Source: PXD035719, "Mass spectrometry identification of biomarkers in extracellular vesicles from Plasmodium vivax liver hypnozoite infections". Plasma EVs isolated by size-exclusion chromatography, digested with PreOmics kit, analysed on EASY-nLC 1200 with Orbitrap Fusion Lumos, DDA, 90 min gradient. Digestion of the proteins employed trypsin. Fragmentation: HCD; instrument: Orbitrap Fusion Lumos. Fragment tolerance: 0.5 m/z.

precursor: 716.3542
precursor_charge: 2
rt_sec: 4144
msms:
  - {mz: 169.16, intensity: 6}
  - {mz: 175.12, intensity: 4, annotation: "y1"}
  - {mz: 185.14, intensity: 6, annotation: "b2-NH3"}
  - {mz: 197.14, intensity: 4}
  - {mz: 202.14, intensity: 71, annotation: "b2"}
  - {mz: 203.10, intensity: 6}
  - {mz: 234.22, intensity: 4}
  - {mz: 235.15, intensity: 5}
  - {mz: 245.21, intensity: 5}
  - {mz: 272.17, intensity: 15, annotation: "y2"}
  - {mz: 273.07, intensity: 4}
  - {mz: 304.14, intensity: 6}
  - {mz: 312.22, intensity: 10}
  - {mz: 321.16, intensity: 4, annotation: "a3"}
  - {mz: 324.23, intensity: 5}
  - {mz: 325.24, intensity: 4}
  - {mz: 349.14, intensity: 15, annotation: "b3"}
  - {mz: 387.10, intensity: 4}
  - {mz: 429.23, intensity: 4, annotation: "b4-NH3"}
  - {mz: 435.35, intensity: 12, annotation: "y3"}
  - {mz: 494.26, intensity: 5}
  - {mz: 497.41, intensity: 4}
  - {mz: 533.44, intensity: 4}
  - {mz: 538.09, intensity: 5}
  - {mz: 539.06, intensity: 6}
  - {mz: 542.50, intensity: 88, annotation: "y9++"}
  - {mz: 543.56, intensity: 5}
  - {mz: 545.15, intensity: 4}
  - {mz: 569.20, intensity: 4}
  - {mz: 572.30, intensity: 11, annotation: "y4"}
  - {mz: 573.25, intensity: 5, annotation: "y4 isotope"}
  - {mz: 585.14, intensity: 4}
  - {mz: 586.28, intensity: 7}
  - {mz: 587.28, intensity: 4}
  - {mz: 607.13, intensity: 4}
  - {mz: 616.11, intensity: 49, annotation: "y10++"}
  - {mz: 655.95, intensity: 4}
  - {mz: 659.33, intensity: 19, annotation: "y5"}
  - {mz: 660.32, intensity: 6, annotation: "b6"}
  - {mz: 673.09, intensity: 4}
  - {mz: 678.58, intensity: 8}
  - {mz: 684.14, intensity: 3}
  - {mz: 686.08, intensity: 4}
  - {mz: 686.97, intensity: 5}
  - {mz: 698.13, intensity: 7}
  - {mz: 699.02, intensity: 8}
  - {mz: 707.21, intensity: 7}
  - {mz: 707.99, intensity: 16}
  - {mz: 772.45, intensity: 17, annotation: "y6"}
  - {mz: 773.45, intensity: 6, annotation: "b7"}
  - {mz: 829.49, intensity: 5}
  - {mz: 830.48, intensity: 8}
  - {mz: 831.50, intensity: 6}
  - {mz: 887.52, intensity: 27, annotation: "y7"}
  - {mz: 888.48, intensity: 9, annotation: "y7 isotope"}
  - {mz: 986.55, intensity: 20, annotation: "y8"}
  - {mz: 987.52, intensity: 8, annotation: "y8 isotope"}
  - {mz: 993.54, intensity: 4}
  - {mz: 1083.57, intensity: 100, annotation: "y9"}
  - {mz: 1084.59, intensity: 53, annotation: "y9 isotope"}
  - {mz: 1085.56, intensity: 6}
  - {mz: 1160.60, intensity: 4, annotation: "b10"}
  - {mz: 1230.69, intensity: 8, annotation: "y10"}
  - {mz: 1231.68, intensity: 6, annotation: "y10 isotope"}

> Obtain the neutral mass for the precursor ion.
1430.694 Da. Working: subtract the proton mass 1.00728 from the m/z, then multiply by 2.

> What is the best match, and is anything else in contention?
{"SNFPVDLSHYPR": "99%"}

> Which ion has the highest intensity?
m/z 1083.57 = y9; the last 9 residues (PVDLSHYPR), charge 1+.

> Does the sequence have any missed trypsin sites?
Count: 0.

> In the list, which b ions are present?
b2, b3, b6, b7 and b10.

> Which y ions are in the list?
y1, y2, y3, y4, y5, y6, y7, y8, y9 and y10.